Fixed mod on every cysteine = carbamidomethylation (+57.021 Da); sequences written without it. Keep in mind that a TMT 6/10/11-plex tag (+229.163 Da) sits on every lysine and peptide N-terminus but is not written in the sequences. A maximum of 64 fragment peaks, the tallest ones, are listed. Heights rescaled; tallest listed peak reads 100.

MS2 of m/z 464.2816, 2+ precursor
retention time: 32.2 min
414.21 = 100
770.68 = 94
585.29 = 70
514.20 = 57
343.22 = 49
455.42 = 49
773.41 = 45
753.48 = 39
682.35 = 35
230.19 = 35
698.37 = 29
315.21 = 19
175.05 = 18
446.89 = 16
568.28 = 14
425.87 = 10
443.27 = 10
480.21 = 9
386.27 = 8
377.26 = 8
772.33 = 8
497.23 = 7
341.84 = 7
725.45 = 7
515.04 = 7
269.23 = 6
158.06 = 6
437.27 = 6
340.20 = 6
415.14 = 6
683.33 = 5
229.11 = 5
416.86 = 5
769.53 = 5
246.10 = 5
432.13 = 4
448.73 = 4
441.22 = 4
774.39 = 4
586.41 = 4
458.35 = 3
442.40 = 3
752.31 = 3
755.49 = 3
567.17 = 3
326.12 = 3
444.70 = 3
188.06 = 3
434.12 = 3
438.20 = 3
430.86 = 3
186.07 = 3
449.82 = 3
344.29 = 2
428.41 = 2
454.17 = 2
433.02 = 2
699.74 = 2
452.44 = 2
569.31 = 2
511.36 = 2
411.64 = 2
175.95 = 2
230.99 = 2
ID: LAPGNAR (prob. 99%)
Cleavages seen: 6 of 6 | Protein: Scavenger receptor cysteine-rich domain-containing protein DMBT1 (DMBT1, Q9UGM3) | Location: 542-548 | Taxon: Homo sapiens | Measured neutral mass: 926.549 Da | Specificity: one end was not made by the enzyme | Residues whose order the peaks leave open: none
Assigned peaks:
| m/z | ion |
|---|---|
| 414.21 | b2 |
| 585.29 | y6 |
| 514.20 | y5 |
| 343.22 | b1 |
| 455.42 | parent-H2O^2+ |
| 753.48 | b6 |
| 682.35 | b5 |
| 315.21 | a1 |
| 175.05 | y1 |
| 568.28 | b4 |
| 386.27 | a2 |
| 497.23 | y5-NH3 |
| 515.04 | y5 M+1 |
| 158.06 | y1-NH3 |
| 415.14 | b2 M+1 |
| 683.33 | b5 M+1 |
| 229.11 | y2-NH3 |
| 246.10 | y2 |
| 586.41 | y6 M+1 |
| 569.31 | b4 M+1 |
| 511.36 | b3 |

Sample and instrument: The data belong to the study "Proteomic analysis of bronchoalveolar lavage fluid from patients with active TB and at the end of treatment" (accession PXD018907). The sample was taken from Homo sapiens. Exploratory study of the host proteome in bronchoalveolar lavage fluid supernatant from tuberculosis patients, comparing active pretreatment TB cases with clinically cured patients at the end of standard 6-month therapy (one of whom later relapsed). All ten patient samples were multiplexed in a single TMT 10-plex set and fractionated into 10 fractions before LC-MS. Experimental condition: material: bronchoalveolar lavage fluid supernatant; mixed groups: active TB pretreatment and end of treatment in one TMT set; extract: albumin and IgG depleted, C18 StageTip fractionated peptides; fraction: fraction 4. The protease used was trypsin. Setup: Orbitrap Fusion Lumos, CID. Fragments were measured at unit resolution, so match them within 0.5 m/z.